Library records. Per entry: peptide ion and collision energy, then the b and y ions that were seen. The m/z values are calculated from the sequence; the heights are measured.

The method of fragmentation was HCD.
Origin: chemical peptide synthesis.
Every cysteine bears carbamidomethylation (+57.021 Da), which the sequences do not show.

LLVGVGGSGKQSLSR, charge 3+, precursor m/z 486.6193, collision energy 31
175.119  12 <y1>
227.175  55 <b2>
326.244  3 <b3>
375.235  2 <y3>
460.251  5 <y9^2+>
462.267  6 <y4>
488.762  31 <y10^2+>
538.296  19 <y11^2+>
566.807  66 <y12^2+>
590.326  7 <y5>
616.341  100 <y13^2+>
672.883  18 <y14^2+>
775.442  4 <y7>
862.474  4 <y8>
919.496  3 <y9>
976.517  11 <y10>

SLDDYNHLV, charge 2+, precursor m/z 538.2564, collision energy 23
118.086  4 <y1>
201.123  37 <b2>
316.150  9 <b3>
368.229  4 <y3>
431.177  4 <b4>
479.717  2 <b8^2+>
482.272  4 <y4>
645.336  6 <y5>
708.284  2 <b6>
760.362  15 <y6>
845.342  3 <b7>
875.389  100 <y7>
958.427  3 <b8>

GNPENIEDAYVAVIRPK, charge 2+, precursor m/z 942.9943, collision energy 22
244.166  17 <y2>
400.267  19 <y3>
513.351  14 <y4>
625.294  18 <b6>
683.456  23 <y6>
744.414  17 <y13^2+>
782.525  10 <y7>
857.462  100 <y15^2+>
869.364  16 <b8>
940.401  10 <b9>
945.588  14 <y8>
1016.625  27 <y9>
1131.652  14 <y10>
1260.695  35 <y11>
1372.638  11 <b13>
1487.822  12 <y13>
1641.823  7 <b15>

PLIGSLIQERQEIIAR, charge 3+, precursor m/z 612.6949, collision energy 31
175.119  8 <y1>
211.144  43 <b2>
324.228  5 <b3>
381.250  1 <b4>
443.267  2 <y7^2+>
472.324  1 <y4>
507.788  1 <y8^2+>
571.817  3 <y9^2+>
628.359  8 <y10^2+>
684.902  5 <y11^2+>
728.418  9 <y12^2+>
729.425  3 <y6>
756.928  71 <y13^2+>
813.470  100 <y14^2+>
870.012  28 <y15^2+>